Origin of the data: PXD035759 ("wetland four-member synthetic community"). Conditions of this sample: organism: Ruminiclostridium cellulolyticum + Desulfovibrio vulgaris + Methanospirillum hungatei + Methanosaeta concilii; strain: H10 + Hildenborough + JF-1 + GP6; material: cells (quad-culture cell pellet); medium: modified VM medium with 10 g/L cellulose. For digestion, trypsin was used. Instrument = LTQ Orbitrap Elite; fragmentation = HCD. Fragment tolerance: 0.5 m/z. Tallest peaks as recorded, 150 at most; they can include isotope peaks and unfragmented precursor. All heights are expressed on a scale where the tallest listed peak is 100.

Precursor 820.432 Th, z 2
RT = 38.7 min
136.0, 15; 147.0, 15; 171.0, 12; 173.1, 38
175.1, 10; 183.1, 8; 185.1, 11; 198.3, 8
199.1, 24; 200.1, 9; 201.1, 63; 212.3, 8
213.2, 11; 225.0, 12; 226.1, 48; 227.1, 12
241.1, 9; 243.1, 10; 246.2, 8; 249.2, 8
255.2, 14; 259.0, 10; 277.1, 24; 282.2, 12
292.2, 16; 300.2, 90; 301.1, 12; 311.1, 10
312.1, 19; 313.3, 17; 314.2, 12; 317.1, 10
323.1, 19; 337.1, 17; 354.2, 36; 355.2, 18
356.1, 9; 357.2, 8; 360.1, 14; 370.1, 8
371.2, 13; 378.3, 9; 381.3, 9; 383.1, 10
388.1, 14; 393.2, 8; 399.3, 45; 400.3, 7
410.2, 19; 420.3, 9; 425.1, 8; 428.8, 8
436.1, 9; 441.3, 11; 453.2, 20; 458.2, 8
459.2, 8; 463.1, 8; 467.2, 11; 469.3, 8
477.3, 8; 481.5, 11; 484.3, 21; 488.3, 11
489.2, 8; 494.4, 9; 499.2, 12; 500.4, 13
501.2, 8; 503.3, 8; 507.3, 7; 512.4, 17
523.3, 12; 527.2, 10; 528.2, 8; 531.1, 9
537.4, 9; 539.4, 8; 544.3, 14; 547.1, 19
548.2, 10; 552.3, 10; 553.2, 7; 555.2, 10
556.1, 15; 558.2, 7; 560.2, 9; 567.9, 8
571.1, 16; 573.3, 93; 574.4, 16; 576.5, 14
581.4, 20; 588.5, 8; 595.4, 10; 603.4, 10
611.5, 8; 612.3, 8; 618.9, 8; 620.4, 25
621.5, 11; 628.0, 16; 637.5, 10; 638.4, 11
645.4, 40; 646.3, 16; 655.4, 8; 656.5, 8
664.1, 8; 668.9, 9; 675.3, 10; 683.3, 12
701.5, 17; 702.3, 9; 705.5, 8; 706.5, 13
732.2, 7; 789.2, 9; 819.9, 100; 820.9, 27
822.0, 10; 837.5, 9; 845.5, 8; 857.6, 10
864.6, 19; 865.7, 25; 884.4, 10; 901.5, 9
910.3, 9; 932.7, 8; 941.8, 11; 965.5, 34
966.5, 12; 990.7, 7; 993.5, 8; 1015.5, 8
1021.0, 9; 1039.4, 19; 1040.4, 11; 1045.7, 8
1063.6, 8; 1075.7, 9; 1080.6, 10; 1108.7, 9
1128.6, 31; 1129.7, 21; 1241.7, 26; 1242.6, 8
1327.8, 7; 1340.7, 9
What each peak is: 173.1 is a2, 183.1 is b2-H2O, 201.1 is b2, 282.2 is b3-H2O, 300.2 is b3, 381.3 is b4-H2O, 399.3 is b4, 400.3 is b4 isotope, 494.4 is b5-H2O, 512.4 is b5, 573.3 is y5, 574.4 is y5 isotope, 701.5 is y6, 702.3 is y6 isotope, 965.5 is y8, 966.5 is y8 isotope, 1128.6 is y9, 1129.7 is y9 isotope, 1241.7 is y10, 1242.6 is y10 isotope, 1340.7 is y11
Rank 1: SIVVLYTYKPQEEA (0.99)
Mods: none
Formula: C76H118N16O24
Calculated monoisotopic mass: 1638.8505 Da
Cleavages seen: 7 of 13
Protein match: Penicillin-binding protein transpeptidase (Ccel_0478, B8I6G8)
Location: 660-673
Precursor neutral mass: 1638.849 Da
Peptide ends: one end was not made by the enzyme
Residues the ladder does not order: S1-I2, T7-Y8, P10-A14